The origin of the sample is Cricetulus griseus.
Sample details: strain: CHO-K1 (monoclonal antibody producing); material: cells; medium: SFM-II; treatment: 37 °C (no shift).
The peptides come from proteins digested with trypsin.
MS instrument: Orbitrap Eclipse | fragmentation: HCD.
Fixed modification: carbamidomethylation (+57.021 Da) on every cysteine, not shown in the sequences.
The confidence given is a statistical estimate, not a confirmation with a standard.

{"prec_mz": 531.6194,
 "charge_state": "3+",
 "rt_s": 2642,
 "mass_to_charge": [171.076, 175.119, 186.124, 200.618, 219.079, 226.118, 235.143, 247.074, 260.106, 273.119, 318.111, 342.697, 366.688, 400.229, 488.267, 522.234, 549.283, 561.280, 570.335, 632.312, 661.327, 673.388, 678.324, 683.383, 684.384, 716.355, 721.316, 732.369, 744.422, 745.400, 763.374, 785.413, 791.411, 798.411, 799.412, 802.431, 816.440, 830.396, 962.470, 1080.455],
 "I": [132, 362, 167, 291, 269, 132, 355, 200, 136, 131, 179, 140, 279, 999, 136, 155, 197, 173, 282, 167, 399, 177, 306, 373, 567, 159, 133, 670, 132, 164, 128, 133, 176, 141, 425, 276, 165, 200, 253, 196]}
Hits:
1. KYGVVEGKPLSEMR (prob. 60%)
2. other (prob. 40%)
Assignments: 175.119 = y1+ | 366.688 = y6++ | 522.234 = y4+ | 716.355 = b7-NH3+ | 732.369 = y6+